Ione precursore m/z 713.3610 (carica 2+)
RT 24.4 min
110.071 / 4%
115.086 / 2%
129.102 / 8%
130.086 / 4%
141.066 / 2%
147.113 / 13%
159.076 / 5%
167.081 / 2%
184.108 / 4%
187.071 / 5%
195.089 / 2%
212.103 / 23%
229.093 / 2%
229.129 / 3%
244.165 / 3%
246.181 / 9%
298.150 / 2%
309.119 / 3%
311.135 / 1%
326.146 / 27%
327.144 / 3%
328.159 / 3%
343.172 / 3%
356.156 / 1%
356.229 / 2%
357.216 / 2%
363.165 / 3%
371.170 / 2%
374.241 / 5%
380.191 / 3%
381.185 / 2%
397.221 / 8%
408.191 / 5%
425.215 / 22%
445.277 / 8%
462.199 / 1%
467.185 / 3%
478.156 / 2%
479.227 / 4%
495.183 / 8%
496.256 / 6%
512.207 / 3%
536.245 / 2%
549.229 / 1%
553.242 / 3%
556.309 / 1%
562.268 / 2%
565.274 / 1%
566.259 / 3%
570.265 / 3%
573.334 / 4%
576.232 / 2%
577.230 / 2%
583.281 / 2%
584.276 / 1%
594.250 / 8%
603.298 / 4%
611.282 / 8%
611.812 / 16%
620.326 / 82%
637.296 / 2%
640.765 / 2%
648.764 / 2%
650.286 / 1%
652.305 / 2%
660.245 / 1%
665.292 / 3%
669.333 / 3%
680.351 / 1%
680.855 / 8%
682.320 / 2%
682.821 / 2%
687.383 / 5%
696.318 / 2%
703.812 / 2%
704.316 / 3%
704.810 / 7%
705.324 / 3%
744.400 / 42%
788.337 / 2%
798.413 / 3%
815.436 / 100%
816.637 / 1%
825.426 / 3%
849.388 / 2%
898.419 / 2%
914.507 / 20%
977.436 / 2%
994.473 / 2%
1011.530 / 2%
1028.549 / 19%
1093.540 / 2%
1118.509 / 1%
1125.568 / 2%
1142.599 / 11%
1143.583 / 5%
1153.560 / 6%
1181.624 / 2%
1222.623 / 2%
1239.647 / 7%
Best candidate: GEPNNVAGNQAQVK
Confidence: 99%
PTMs: none | Elemental formula: C58H96N20O22 | Share of listed intensity explained: 75% | Cleavages seen: 12 of 13 | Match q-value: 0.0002 | From protein: Peptidyl-prolyl cis-trans isomerase FKBP4 (Fkbp4, Q9QVC8) | Position in protein: 442-455 | Protein's organism: Rattus norvegicus | Residues the ladder does not order: G1-E2
Interpreted peaks:
147.113,y_1
246.181,y_2
374.241,y_3
445.277,y_4
573.334,y_5
687.383,y_6
744.400,y_7
815.436,y_8
914.507,y_9
1028.549,y_10
1142.599,y_11
1239.647,y_12
620.326,y_12++
187.071,b_2
512.207,b_5
611.282,b_6
682.320,b_7
129.102,y_1-H2O
130.086,y_1-NH3
356.229,y_3-H2O
357.216,y_3-NH3
556.309,y_5-NH3
798.413,y_8-NH3
1011.530,y_10-NH3
1125.568,y_11-NH3
1222.623,y_12-NH3
611.812,y_12-NH3++
495.183,b_5-NH3
594.250,b_6-NH3
665.292,b_7-NH3
159.076,a_2
583.281,a_6
184.108,internal-PN-CO
212.103,internal-PN
229.093,internal-NN
326.146,internal-PNN
328.159,internal-NNV
371.170,internal-AGNQ
425.215,internal-PNNV

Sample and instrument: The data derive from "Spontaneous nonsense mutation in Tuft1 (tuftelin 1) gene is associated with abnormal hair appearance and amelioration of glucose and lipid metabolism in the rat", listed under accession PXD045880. Sample: Rattus norvegicus. Experimental condition: strain: BXH6 recombinant inbred; material: liver; genotype: wild type. Digestion: trypsin. The measurements used Orbitrap Exploris 480 as the mass spectrometer and HCD for fragmentation.